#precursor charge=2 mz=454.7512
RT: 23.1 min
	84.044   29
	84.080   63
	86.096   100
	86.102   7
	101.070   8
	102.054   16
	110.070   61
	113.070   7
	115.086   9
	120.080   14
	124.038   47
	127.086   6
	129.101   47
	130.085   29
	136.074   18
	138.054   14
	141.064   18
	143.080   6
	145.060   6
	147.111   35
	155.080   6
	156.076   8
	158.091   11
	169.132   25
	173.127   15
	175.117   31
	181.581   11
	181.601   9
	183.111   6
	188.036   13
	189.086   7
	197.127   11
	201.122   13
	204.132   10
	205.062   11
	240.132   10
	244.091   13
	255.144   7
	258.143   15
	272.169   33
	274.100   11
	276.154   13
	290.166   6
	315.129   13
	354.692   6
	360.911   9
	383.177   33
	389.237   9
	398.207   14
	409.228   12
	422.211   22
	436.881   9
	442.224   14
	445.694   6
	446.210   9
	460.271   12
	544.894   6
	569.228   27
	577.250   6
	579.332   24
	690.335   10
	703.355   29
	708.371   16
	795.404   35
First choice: ISEGLHPR (prob. 99%)
PTMs: none
Chemical formula: C39H65N13O12
Calculated monoisotopic mass: 907.4876 Da
Mass error: +0.3 ppm
Share of listed intensity explained: 39%
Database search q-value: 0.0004
Termini: one end was not made by the enzyme
Order not fixed by the main ion series: G4-L5
Annotation: 175.117 (y1); 272.169 (y2); 409.228 (y3); 579.332 (y5); 290.166 (y5^2); 708.371 (y6); 354.692 (y6^2); 795.404 (y7); 398.207 (y7^2); 201.122 (b2); 158.091 (y1-NH3); 255.144 (y2-NH3); 183.111 (b2-H2O); 173.127 (a2); 274.100 (internal-SEG); 84.044 (imm. E-H2O); 86.096 (imm. L/I); 102.054 (imm. E); 110.070 (imm. H)

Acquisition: The sample was prepared from Homo sapiens. Recorded for this sample: material: sural nerve tissue, fresh frozen; extract: RIPA buffer then 8 M urea, Bullet Blender; dose: 10000 µg tissue. Enzyme used for proteolysis: trypsin. Acquisition: HCD on Orbitrap Eclipse.